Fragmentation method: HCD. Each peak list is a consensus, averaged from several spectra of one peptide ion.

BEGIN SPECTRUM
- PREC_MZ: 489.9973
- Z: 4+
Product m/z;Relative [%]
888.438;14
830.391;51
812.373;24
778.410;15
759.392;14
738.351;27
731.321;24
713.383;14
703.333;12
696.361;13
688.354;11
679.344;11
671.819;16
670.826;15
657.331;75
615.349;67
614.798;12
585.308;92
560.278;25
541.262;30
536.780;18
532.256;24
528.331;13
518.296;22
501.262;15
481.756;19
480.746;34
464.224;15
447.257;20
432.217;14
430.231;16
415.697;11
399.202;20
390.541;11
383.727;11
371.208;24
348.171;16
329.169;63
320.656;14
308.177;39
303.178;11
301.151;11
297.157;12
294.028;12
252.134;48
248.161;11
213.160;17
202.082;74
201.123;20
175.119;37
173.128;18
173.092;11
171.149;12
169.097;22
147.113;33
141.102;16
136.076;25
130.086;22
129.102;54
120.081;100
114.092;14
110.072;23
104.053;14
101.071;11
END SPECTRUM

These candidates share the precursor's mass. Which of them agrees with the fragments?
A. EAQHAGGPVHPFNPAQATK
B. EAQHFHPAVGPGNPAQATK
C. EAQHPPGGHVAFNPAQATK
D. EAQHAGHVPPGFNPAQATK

D

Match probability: 0.99
Annotated peaks: 101.071 imm Q, 110.072 imm H, 120.081 imm F, 129.102 y1-18, 130.086 y1-17, 147.113 y1, 173.092 a2, 248.161 y2, 252.134 int. PPG, 297.157 int. PAQ, 301.151 a3, 308.177 y6^2, 399.202 int. PPGF, 415.697 b8^2, 430.231 y4-17, 447.257 y4, 464.224 b9^2, 501.262 y5-17, 518.296 y5, 532.256 b11-18^2, 541.262 b11^2, 614.798 b12^2, 615.349 y6, 671.819 b13^2, 703.333 a7, 731.321 b7, 812.373 b8-18, 830.391 b8